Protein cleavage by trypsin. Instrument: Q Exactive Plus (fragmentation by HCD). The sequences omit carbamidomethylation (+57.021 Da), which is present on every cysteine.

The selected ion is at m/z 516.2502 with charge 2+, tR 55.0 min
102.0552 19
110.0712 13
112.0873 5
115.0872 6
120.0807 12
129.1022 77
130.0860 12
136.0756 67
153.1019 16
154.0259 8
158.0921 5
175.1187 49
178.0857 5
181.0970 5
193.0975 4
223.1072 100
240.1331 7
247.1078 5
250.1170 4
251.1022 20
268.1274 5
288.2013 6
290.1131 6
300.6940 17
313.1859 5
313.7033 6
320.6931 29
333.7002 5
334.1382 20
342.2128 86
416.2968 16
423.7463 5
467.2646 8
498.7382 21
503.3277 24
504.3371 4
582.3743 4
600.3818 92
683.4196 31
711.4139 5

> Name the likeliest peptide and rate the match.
{"SYT(+79.97)PSKIR": 0.99}

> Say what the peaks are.
imm(R-NH3) at 112.0873, imm(Y) at 136.0756, y1-NH3 at 158.0921, y1 at 175.1187, a2 at 223.1072, b2 at 251.1022, y2 at 288.2013, y5²⁺ at 300.6940, internal-PSK at 313.1859, b3-H3PO4 at 334.1382, y6-H3PO4²⁺ at 342.2128, y3 at 416.2968, y7-H3PO4²⁺ at 423.7463, p-H3PO4²⁺ at 467.2646, y4 at 503.3277, y5-H2O at 582.3743, y5 at 600.3818, y6-H3PO4 at 683.4196